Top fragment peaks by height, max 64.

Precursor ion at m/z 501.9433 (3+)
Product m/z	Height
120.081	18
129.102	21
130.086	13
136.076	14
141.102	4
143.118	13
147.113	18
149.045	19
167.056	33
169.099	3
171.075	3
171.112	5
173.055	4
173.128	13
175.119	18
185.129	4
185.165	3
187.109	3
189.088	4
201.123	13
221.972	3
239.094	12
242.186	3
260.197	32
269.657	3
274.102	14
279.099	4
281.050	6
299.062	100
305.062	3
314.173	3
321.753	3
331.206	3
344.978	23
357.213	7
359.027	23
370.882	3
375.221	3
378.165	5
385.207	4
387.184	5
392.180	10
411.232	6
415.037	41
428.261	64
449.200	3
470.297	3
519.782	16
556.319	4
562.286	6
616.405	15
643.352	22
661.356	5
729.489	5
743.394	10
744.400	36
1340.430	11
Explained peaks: y1 +R = 175.119, y3 +GV = 331.206, y4 +P = 428.261, y5 +Q = 556.319, y6 +S = 643.352, y7 +T = 744.400, b2 +VA = 171.112, b5 +IYD = 562.286, b6 +V = 661.356, y4-NH3 = 411.232, a2 = 143.118, int(DVV) = 314.173, int(YDV) = 378.165, int(IYD) = 392.180, immonium Y = 136.076
Likeliest peptide: VAIYDVVTSQPGVR (0.99)
Modifications: none
Molecular formula: C67H110N18O21
Precursor mass error: -0.8 ppm
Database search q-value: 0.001
Protein match: Aminotransferase class V domain-containing protein (BJF96_g5596, A0A2J8DU32)
Position in protein: 178-191
Species: Verticillium dahliae
Neutral mass: 1502.808 Da

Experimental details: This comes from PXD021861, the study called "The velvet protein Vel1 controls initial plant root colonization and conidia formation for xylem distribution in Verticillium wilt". The sample material stems from Verticillium dahliae JR2. Sample details: strain: JR2; material: mycelium; medium: potato dextrose medium; time: 72 h growth; extract: GFP-Trap affinity pull-down. Enzymatic digestion was performed using trypsin. Which instrument? Q Exactive HF. Fragment peaks have been charge-reduced to 1+ wherever their charge could be determined.